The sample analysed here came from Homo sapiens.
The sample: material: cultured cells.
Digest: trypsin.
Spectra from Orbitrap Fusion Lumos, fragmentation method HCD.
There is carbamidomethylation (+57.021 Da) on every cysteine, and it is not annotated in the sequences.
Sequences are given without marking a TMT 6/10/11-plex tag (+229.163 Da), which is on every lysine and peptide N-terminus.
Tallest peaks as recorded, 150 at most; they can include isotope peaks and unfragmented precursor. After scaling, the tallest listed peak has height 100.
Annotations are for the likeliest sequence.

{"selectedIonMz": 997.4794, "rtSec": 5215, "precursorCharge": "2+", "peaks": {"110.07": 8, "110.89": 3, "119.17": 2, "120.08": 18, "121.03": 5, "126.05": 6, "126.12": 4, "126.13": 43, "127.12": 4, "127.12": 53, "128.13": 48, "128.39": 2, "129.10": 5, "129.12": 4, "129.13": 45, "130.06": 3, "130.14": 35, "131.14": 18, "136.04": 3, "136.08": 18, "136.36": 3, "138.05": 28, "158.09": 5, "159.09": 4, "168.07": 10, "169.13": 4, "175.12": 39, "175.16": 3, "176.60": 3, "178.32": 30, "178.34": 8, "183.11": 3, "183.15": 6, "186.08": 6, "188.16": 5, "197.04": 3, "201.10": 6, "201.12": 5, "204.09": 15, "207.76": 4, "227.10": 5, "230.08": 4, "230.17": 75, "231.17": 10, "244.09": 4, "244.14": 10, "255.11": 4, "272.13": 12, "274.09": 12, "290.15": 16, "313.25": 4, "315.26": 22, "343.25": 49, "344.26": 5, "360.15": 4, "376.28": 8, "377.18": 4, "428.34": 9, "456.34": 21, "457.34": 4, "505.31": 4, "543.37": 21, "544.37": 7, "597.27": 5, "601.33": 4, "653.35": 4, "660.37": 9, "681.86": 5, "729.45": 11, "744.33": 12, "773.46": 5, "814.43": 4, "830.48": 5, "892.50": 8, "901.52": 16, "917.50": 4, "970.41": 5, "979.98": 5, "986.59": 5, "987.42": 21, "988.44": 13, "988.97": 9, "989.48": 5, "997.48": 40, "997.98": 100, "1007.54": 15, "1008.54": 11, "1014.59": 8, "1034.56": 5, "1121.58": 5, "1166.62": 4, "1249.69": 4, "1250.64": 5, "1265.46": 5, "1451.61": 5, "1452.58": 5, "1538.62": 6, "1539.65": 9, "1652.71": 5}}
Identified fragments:
* 175.12 = y1+
* 290.15 = y2+
* 377.18 = y3+
* 597.27 = y5+
* 744.33 = y6+
* 987.42 = y8+
* 1538.62 = y12+
* 343.25 = b1+
* 456.34 = b2+
* 543.37 = b3+
* 729.45 = b4+
* 892.50 = b5+
* 1007.54 = b6+
* 1121.58 = b7+
* 1250.64 = b8+
* 158.09 = y1-NH3+
* 272.13 = y2-H2O+
* 360.15 = y3-NH3+
* 315.26 = a1+
* 428.34 = a2+
* 988.97 = p-NH3++
* 997.48 = p++
* 183.11 = internal IS-H2O
* 201.12 = internal IS
* 230.08 = internal DN
* 244.09 = internal NE
* 120.08 = Imm-F
* 136.08 = Imm-Y
* 159.09 = Imm-W
* 230.17 = cleaved tag
* 126.12 = reporter ion
* 126.13 = reporter ion
* 127.12 = reporter ion
* 128.13 = reporter ion
* 129.13 = reporter ion
* 130.14 = reporter ion
* 131.14 = reporter ion
* 231.17 = cleaved tag iso1
* 344.26 = b1+ iso1
* 457.34 = b2+ iso1
* 544.37 = b3+ iso1
* 989.48 = p-NH3++ iso1
* 1008.54 = b6+ iso1
Best match: LISWYDNEFGYSN(deam)R [near certain]
Chemical formula: C89[13C]4H129N20[15N]O28 | Calculated mass: 1992.9420 Da | Intensity explained: 62% | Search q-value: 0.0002 | Species: Homo sapiens | Measured neutral mass: 1992.944 Da | Order not fixed by the main ion series: G10-Y11